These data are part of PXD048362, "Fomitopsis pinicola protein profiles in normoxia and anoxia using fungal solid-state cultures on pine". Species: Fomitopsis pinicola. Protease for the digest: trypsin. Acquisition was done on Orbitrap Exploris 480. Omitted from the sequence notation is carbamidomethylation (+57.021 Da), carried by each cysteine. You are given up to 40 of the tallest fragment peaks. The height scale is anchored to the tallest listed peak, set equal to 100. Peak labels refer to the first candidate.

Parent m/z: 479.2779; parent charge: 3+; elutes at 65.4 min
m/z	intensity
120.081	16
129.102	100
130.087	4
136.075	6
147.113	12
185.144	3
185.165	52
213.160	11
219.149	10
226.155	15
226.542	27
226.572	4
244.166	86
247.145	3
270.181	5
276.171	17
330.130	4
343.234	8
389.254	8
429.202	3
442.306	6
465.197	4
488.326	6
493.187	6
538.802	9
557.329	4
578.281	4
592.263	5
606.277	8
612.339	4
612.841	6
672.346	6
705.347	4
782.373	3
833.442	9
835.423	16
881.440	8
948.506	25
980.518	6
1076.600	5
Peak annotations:
mz,ion
120.08,imm(F)
129.10,y1-H2O
130.09,y1-NH3
136.08,imm(Y)
147.11,y1
185.17,a2
213.16,b2
219.15,internal VF-CO
226.16,y2-H2O
244.17,y2
247.15,internal VF
276.17,internal FK
330.13,internal DDV
343.23,y3
389.25,internal FKL
442.31,y4
488.33,b4
538.80,y9(2+)
557.33,y5
612.34,y10(2+)
612.84,y10(2+) isotope
835.42,y7
948.51,y8
1076.60,y9
Best candidate: IVFKLYDDVVPK
How sure: 99%
Other possibilities: none found
PTMs: none; Error: -0.3 ppm; Matched intensity: 81%; Cleavages seen: 9 of 11; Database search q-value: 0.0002; Stretches of unproven order: I1-V2, Y6-D7